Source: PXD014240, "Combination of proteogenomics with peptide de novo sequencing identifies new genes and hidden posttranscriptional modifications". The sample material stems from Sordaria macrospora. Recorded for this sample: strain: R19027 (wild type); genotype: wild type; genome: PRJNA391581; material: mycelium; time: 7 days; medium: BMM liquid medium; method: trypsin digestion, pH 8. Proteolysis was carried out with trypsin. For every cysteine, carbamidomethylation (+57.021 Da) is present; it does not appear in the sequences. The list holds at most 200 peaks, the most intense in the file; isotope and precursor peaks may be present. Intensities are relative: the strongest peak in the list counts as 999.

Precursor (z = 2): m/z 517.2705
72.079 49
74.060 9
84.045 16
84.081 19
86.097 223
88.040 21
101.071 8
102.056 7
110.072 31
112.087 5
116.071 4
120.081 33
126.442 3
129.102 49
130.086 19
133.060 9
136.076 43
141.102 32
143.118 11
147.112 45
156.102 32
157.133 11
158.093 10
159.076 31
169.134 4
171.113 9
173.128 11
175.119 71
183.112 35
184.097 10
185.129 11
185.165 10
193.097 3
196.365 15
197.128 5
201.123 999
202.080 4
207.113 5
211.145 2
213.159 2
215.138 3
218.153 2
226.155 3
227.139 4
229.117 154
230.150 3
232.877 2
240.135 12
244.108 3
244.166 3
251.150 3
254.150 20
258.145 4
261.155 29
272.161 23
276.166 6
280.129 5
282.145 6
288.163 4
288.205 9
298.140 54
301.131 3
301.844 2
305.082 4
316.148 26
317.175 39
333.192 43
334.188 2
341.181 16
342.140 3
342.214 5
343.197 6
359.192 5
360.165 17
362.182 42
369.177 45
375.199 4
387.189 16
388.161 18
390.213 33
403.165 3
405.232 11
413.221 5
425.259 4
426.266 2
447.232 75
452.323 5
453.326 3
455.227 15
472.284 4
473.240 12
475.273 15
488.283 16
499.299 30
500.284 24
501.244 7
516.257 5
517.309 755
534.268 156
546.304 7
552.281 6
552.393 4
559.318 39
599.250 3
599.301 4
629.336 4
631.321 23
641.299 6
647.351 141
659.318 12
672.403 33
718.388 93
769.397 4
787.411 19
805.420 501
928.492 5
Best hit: DISALSGGWK - confident
Mods: none; Chemical formula: C46H72N12O15; Monoisotopic mass: 1032.5240 Da; Precursor mass error: +2.4 ppm; Bonds covered: 8 of 9; Cleavage: one end was not made by the enzyme; Residues the ladder does not order: D1-I2
Ions assigned: 147.112 y1; 333.192 y2; 390.213 y3; 447.232 y4; 534.268 y5; 647.351 y6; 718.388 y7; 805.420 y8; 229.117 b2; 316.148 b3; 387.189 b4; 129.102 y1-H2O; 130.086 y1-NH3; 629.336 y6-H2O; 787.411 y8-H2O; 298.140 b3-H2O; 369.177 b4-H2O; 88.040 a1; 201.123 a2; 359.192 a4; 157.133 internal AL-CO; 159.076 internal SA; 185.129 internal AL; 202.080 internal SGG; 240.135 internal LSG-H2O; 244.108 internal GW; 254.150 internal ISA-H2O; 258.145 internal LSG; 272.161 internal ISA; 301.131 internal GGW; 388.161 internal SGGW; 84.081 Imm-K-NH3; 86.097 Imm-L/I